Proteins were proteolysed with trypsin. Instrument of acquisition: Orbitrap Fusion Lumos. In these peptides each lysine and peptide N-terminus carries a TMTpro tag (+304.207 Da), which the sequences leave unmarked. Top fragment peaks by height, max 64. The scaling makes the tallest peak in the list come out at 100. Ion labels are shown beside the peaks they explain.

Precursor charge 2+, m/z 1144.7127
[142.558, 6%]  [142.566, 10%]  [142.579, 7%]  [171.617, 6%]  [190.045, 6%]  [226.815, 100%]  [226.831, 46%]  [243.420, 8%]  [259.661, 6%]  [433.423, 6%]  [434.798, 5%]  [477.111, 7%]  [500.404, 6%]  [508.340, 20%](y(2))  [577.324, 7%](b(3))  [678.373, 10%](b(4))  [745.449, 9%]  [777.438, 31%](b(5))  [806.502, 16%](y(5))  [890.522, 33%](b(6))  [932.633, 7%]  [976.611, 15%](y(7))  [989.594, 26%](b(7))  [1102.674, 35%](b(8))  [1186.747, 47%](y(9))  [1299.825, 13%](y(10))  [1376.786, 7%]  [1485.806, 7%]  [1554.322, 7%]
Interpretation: GTNTVIVLPIGIGQLGK
Reliability: 99%
Modifications: only the fixed ones
Theoretical neutral mass: 2287.4124 Da
Explained intensity: 50%
Bond coverage: 9 of 16
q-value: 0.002
Observed mass: 2287.411 Da
Residues whose order the peaks leave open: G1-N3, P9-I10, G11-I12, G13-L15, G16-K17